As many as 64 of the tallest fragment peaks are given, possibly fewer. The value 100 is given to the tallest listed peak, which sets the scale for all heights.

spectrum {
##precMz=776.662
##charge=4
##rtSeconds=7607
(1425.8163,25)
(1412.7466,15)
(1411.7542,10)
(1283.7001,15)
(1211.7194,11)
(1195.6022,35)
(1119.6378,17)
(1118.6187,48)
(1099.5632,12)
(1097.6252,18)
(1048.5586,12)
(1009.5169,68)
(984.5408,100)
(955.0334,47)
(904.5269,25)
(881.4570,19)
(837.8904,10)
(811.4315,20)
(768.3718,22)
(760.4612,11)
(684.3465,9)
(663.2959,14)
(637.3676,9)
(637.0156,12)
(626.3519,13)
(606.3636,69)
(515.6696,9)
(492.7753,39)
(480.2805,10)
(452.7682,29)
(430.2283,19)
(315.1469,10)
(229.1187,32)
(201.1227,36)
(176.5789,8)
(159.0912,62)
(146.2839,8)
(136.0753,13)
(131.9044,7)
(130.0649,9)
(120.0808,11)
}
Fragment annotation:
* 430.2283 = y4+
* 984.5408 = y9+
* 492.7753 = y9++
* 1097.6252 = y10+
* 1283.7001 = y11+
* 1411.7542 = y12+
* 955.0334 = y17++
* 637.0156 = y17+++
* 229.1187 = b2+
* 768.3718 = b7+
* 881.4570 = b8+
* 1009.5169 = b9+
* 1195.6022 = b10+
* 201.1227 = a2+
* 315.1469 = int. QW
* 626.3519 = int. PSLTVQ
* 159.0912 = immonium W
* 1412.7466 = y12+ M+1
Possible peptides: {"DLVMTHALQWPSLTVQWLPEVTKPEGK": 0.90}
Formula: C143H223N35O40S; Monoisotopic mass: 3102.6212 Da; Intensity explained: 59%; Backbone bonds with an ion: 10 of 26; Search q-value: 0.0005; Precursor neutral mass: 3102.619 Da; Specificity: one end was not made by the enzyme

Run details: In terms of species, the sample is from Homo sapiens. The enzyme used for digestion was trypsin. Instrument for these spectra: Orbitrap Eclipse.